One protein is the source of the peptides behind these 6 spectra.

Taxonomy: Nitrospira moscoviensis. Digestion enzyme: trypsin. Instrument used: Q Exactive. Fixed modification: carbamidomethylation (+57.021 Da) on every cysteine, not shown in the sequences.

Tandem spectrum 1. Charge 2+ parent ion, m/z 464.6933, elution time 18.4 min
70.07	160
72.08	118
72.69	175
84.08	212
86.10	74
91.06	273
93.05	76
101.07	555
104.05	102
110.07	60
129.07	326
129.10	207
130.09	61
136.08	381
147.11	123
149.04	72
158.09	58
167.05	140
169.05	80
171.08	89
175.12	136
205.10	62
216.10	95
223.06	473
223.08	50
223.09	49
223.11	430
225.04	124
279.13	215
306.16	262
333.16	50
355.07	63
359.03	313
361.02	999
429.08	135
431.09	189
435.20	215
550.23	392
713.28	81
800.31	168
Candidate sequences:
#1 GASYDEMR: 99%
Peaks accounted for:
- 101.07: a2+
- 104.05: immonium M
- 129.07: b2+
- 136.08: immonium Y
- 158.09: y1-NH3+
- 175.12: y1+
- 216.10: b3+
- 306.16: y2+
- 435.20: y3+
- 550.23: y4+
- 713.28: y5+
- 800.31: y6+

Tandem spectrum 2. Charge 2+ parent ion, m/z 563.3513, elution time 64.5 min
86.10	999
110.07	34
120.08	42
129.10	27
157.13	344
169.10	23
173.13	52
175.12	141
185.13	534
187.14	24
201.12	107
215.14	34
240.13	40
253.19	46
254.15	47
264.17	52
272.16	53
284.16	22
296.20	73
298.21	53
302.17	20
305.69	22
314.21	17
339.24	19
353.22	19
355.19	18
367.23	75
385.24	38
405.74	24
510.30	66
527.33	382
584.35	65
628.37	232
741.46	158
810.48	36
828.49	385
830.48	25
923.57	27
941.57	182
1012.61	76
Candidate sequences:
#1 IALSLTPAALR: 99%
Peaks accounted for:
- 86.10: immonium L/I
- 157.13: a2+
- 169.10: internal PA
- 173.13: internal LS-CO
- 175.12: y1+
- 185.13: b2+
- 187.14: internal LT-CO
- 201.12: internal LS
- 215.14: internal LT
- 240.13: internal PAA
- 254.15: internal ALS-H2O
- 264.17: y5++
- 272.16: internal ALS
- 284.16: internal SLT-H2O
- 296.20: internal LSL-H2O
- 298.21: b3+
- 302.17: internal SLT
- 305.69: y6-H2O++
- 314.21: internal LSL
- 353.22: internal PAAL
- 367.23: b4-H2O+
- 385.24: b4+
- 405.74: y8-H2O++
- 510.30: y5-NH3+
- 527.33: y5+
- 628.37: y6+
- 741.46: y7+
- 810.48: y8-H2O+
- 828.49: y8+
- 923.57: y9-H2O+
- 941.57: y9+
- 1012.61: y10+

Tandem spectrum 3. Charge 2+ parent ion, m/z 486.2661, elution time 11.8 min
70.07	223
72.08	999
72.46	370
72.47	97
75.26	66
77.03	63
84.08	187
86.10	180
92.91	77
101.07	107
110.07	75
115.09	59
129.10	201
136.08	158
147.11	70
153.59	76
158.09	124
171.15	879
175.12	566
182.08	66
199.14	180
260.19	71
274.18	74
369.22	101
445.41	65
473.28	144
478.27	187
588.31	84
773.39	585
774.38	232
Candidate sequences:
#1 VVGQDQAVR: 99%
Peaks accounted for:
- 72.08: immonium V
- 101.07: immonium Q
- 158.09: y1-NH3+
- 171.15: a2+
- 175.12: y1+
- 199.14: b2+
- 274.18: y2+
- 473.28: y4+
- 588.31: y5+
- 773.39: y7+

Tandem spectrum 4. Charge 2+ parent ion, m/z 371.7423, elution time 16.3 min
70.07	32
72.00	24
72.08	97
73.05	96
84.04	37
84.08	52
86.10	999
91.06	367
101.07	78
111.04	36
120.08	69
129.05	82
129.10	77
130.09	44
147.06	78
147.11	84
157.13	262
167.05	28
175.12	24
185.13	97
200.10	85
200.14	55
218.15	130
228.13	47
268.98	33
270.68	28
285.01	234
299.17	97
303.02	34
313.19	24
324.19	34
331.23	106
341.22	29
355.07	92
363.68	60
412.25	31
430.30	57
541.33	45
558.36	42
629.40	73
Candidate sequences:
#1 LAQVLAK: 99%
Peaks accounted for:
- 72.08: immonium V
- 84.04: immonium Q-NH3
- 84.08: immonium K-NH3
- 86.10: immonium L/I
- 101.07: immonium Q
- 129.10: y1-H2O+
- 130.09: y1-NH3+
- 147.11: y1+
- 157.13: a2+
- 185.13: b2+
- 200.10: internal AQ
- 200.14: y2-H2O+
- 218.15: y2+
- 228.13: internal QV
- 299.17: internal AQV
- 313.19: b3+
- 331.23: y3+
- 341.22: internal QVL
- 412.25: b4+
- 430.30: y4+
- 541.33: y5-NH3+
- 558.36: y5+
- 629.40: y6+

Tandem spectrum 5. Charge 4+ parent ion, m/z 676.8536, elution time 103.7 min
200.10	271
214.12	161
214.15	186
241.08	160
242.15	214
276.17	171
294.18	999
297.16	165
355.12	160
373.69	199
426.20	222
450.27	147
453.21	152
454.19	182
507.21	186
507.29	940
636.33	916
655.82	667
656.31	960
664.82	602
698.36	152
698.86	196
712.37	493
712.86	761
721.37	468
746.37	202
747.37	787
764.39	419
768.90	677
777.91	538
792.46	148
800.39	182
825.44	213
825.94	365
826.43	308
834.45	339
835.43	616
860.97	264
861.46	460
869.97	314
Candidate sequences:
#1 QLKDDYLSVEHILLAMAQEGGVFK: 99%
Peaks accounted for:
- 200.10: internal AQ
- 214.12: internal GGV
- 214.15: a2+
- 242.15: b2+
- 276.17: y2-H2O+
- 294.18: y2+
- 373.69: y7-H2O++
- 450.27: y4+
- 453.21: internal SVEH
- 507.29: y5+
- 636.33: y6+
- 655.82: b11-H2O++
- 656.31: b11-NH3++
- 664.82: b11++
- 712.37: b12-H2O++
- 712.86: b12-NH3++
- 721.37: b12++
- 746.37: y7-H2O+
- 747.37: y7-NH3+
- 764.39: y7+
- 768.90: b13-H2O++
- 777.91: b13++
- 825.44: b14-H2O++
- 825.94: b14-NH3++
- 834.45: b14++
- 835.43: y8+
- 860.97: b15-H2O++
- 861.46: b15-NH3++
- 869.97: b15++

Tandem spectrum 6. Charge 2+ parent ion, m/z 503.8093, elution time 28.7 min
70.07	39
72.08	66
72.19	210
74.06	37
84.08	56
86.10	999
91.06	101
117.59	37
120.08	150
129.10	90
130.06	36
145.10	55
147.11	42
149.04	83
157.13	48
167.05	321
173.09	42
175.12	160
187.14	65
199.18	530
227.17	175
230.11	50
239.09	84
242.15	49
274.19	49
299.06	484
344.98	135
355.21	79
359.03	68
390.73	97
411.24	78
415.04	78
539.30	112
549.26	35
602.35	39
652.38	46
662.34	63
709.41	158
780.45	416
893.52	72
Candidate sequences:
#1 LLAGLQHVR: 99%
Peaks accounted for:
- 72.08: immonium V
- 86.10: immonium L/I
- 175.12: y1+
- 199.18: a2+
- 227.17: b2+
- 242.15: internal LQ
- 274.19: y2+
- 355.21: y6++
- 390.73: y7++
- 411.24: y3+
- 539.30: y4+
- 652.38: y5+
- 709.41: y6+
- 780.45: y7+
- 893.52: y8+

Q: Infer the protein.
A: Chaperone protein ClpB (clpB, A0A0K2GCG7).

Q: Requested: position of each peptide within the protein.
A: LAQVLAK (90-96), QLKDDYLSVEHILLAMAQEGGVFK (103-126), LLAGLQHVR (135-143), VVGQDQAVR (573-581), GASYDEMR (735-742), IALSLTPAALR (795-805).

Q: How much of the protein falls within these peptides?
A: The sequence coverage is 68 of 865 residues, equal to 8%.